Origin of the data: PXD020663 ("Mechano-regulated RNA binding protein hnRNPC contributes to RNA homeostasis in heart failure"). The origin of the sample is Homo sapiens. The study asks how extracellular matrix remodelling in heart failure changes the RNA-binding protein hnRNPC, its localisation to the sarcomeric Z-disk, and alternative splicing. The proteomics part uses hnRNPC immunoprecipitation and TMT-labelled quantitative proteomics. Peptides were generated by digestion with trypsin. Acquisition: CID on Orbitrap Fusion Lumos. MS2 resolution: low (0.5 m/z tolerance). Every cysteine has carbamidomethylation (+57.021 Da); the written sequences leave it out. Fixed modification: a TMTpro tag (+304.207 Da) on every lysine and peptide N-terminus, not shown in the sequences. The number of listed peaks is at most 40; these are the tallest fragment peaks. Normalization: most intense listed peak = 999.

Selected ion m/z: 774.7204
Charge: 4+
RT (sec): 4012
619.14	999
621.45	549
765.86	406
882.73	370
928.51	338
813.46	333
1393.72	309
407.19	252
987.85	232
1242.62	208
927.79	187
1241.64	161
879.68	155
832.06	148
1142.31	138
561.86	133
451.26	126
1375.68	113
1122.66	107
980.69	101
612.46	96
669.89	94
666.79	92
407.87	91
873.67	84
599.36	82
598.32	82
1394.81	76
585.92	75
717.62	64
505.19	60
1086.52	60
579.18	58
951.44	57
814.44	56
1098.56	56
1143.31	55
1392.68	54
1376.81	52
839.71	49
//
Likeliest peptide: RPIPISTTAPPVQTPLPVIPHQK 0.90
Chemical formula: C131[13C]14H241N33[15N]4O36; Intensity explained: 67%; Observed mass: 3094.852 Da; Residues whose order the peaks leave open: R1-T8, P11-Q13, P15-L16, P17-I19, P20-H21
Peak annotations:
407.19  y4^2
451.26  y1
561.86  y7^2
579.18  y2
585.92  b8^2
619.14  y14^3
621.45  b9^2
666.79  y9^2
669.89  b10^2
717.62  y10^2
813.46  y4
814.44  y4 isotope
832.06  b13^2
879.68  y13^2
882.73  b14^2 or b22^3
928.51  y14^2
951.44  b6-17
987.85  b16^2
1122.66  y7
1142.31  b19^2
1241.64  b9